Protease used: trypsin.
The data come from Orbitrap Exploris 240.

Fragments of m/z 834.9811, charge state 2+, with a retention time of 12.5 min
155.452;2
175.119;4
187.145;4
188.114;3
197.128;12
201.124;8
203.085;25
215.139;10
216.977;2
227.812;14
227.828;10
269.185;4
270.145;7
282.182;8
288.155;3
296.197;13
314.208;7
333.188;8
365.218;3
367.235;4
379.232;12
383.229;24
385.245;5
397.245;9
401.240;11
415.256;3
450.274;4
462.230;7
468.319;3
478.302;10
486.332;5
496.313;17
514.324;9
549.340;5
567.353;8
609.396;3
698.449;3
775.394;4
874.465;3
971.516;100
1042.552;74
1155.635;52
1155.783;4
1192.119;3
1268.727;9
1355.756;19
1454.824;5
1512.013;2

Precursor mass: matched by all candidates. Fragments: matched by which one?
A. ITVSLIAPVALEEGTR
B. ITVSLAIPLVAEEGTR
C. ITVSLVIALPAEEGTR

Candidate A. Matched fragment ions of the b and y series: 16 for A, 14 for B and 11 for C.

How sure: very strong
Annotation:
- 175.119: y1
- 187.145: a2
- 197.128: b2-H2O
- 201.124: int. TV
- 215.139: b2
- 270.145: int. TVS-H2O
- 282.182: int. IAP
- 288.155: int. TVS
- 296.197: b3-H2O
- 314.208: b3
- 333.188: y3
- 383.229: b4-H2O
- 385.245: int. SLIA
- 401.240: b4
- 462.230: y4
- 486.332: a5
- 496.313: b5-H2O
- 514.324: b5
- 609.396: b6-H2O
- 698.449: b7
- 775.394: y7
- 874.465: y8
- 971.516: y9
- 1042.552: y10
- 1155.635: y11
- 1268.727: y12
- 1355.756: y13
- 1454.824: y14